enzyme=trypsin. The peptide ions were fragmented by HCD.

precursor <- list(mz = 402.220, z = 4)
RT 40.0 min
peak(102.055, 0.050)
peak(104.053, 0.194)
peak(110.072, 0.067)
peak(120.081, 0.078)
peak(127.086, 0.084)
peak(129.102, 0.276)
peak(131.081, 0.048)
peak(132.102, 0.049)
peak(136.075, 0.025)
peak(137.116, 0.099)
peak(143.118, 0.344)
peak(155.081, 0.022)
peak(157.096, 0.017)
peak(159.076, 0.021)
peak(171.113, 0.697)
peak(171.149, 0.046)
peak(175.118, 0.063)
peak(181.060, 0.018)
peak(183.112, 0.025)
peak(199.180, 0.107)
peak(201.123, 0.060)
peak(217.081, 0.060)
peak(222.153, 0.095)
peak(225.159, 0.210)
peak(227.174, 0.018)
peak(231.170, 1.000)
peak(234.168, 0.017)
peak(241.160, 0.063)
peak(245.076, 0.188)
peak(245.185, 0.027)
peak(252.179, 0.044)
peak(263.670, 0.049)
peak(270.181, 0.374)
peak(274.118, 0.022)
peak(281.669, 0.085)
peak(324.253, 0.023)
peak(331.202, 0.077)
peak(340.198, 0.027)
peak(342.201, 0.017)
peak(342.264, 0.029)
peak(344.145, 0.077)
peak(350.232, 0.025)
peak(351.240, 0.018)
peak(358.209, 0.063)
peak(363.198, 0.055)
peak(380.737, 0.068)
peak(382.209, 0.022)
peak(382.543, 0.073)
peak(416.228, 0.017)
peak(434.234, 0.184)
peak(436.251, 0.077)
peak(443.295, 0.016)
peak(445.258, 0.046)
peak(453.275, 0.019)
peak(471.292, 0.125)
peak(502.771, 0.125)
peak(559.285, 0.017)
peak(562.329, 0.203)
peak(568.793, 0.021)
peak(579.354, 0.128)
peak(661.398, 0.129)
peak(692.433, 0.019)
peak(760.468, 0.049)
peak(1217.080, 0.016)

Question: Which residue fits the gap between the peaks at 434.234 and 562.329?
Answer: The spacing of 128.095 matches lysine (K), whose residue mass is 128.095.

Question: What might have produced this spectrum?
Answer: {"GTKALMDEVVKATSR": 0.99}

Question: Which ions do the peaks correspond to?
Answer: 102.06 (E immonium), 104.05 (M immonium), 131.08 (a2), 159.08 (b2), 175.12 (y1), 281.67 (y5++), 331.20 (y6++), 340.20 (b4-H2O), 344.15 (DEV internal), 358.21 (b4), 363.20 (y3), 380.74 (y7++), 416.23 (y4-H2O), 434.23 (y4), 436.25 (y8-H2O++), 443.30 (a5), 445.26 (y8++), 471.29 (b5), 502.77 (y9++), 559.29 (y10-H2O++), 562.33 (y5), 661.40 (y6), 760.47 (y7)